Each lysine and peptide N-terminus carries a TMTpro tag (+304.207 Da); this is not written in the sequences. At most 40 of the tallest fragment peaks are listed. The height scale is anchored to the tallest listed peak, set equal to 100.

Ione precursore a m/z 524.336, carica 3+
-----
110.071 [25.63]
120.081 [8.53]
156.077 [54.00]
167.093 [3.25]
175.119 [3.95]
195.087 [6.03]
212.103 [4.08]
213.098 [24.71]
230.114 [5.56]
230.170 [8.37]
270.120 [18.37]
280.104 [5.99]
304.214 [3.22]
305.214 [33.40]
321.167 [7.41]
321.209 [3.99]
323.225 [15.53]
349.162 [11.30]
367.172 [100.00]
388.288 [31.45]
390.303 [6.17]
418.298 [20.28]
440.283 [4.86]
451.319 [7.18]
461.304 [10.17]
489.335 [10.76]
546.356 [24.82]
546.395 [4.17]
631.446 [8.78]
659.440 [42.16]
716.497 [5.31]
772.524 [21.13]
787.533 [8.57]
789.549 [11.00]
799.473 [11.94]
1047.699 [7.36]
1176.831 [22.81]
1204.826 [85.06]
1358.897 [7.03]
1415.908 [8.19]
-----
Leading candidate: LAGLLKPGGH [0.99]
Mods: only the fixed ones | Monoisotopic mass: 1569.9852 Da | Bond coverage: 9 of 9 | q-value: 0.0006 | From protein: Indolethylamine N-methyltransferase (Inmt, P40936) | Residues: 184-193
Fragment assignments:
156.077	y1
213.098	y2
270.120	y3
367.172	y4
799.473	y5
418.298	b1
489.335	b2
546.356	b3
659.440	b4
772.524	b5
1204.826	b6
1358.897	b8
195.087	y2-H2O
349.162	y4-H2O
390.303	a1
631.446	a4
1176.831	a6
212.103	internal-PGG
546.395	internal-LK
716.497	internal-GLLK
110.071	imm(H)
305.214	cleaved tag

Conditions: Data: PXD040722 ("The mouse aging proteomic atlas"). The analysed material came from Mus musculus. The sample: strain: C57BL/6J; genotype: wild type; mixed in run: ages 6, 15, 24 and 30 months. Digestion enzyme: trypsin. MS used: Orbitrap Fusion Lumos.